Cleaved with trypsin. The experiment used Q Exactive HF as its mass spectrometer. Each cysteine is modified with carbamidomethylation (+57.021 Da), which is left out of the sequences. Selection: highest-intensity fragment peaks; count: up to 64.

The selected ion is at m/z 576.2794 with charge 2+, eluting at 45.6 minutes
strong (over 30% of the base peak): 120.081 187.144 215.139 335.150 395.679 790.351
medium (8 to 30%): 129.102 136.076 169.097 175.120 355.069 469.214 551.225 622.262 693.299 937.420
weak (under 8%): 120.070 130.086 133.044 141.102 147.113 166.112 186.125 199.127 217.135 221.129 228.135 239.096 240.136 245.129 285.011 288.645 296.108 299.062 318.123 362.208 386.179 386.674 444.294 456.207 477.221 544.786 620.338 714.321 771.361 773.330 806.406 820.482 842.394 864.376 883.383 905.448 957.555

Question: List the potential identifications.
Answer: TIFPAATDCR
Certainty: 0.99

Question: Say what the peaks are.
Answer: [(120.081, "immonium F"), (133.044, "immonium C(cam)"), (141.102, "PA-CO internal"), (169.097, "PA internal"), (175.120, "y1+"), (187.144, "a2+"), (215.139, "b2+"), (217.135, "FP-CO internal"), (240.136, "PAA internal"), (245.129, "FP internal"), (318.123, "y2-NH3+"), (335.150, "y2+"), (362.208, "b3+"), (386.674, "y7-H2O++"), (395.679, "y7++"), (456.207, "PAATD internal"), (469.214, "y8++"), (551.225, "y4+"), (622.262, "y5+"), (693.299, "y6+"), (773.330, "y7-NH3+"), (790.351, "y7+"), (937.420, "y8+")]

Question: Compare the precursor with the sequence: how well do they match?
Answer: The calculated m/z comes out at 576.2793, for an error of +0.1 ppm.

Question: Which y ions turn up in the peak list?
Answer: y1, y2, y4, y5, y6, y7 and y8.